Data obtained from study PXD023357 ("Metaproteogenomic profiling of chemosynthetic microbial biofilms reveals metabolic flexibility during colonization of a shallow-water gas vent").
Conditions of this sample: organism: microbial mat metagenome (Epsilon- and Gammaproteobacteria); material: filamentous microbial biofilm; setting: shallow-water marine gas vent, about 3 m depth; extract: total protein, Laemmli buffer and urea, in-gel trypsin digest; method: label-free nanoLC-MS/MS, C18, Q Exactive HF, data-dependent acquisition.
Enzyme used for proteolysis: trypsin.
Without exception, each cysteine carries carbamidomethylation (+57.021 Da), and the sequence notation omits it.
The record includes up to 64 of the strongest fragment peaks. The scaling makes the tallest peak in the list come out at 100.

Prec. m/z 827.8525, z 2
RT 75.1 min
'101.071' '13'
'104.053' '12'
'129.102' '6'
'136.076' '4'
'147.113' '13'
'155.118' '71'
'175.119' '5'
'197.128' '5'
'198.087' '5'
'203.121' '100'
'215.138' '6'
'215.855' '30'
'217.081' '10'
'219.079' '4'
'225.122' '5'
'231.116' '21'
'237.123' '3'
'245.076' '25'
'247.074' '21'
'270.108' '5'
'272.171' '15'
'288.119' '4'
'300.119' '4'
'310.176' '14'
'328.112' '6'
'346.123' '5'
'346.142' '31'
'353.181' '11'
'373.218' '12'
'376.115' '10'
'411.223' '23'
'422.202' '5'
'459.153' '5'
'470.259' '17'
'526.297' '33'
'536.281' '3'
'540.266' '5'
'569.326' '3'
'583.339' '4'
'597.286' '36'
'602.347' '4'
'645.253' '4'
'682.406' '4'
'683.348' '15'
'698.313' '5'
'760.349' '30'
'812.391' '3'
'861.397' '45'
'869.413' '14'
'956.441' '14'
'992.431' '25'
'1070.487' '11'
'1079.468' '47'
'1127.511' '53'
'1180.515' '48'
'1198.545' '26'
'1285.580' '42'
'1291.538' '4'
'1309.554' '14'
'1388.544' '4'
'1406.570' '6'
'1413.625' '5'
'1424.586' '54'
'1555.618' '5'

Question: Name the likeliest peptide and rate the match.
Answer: VMDETSMTYGETYK
How sure: 99%

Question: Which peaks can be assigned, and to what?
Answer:
imm(M): 104.053
y1-H2O: 129.102
imm(Y): 136.076
y1: 147.113
a2: 203.121
internal DE-CO: 217.081
internal SM: 219.079
b2: 231.116
internal DE: 245.076
internal MD: 247.074
internal GET-H2O: 270.108
internal GET: 288.119
y2: 310.176
internal DET-H2O: 328.112
internal DET: 346.123
b3: 346.142
internal MDE: 376.115
y3: 411.223
y4: 540.266
y5: 597.286
b6-H2O: 645.253
y6: 760.349
y7: 861.397
y8: 992.431
y9: 1079.468
y10: 1180.515
y11-H2O: 1291.538
y11: 1309.554
y12-H2O: 1406.570
y12: 1424.586
y13: 1555.618

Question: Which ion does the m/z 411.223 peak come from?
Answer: The identity of the m/z 411.223 peak is y3: the last 3 residues (TYK), charge 1+.

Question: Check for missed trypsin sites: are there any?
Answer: Zero missed sites.

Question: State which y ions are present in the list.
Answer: y1, y2, y3, y4, y5, y6, y7, y8, y9, y10, y11, y12 and y13.

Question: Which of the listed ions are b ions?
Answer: b2 and b3.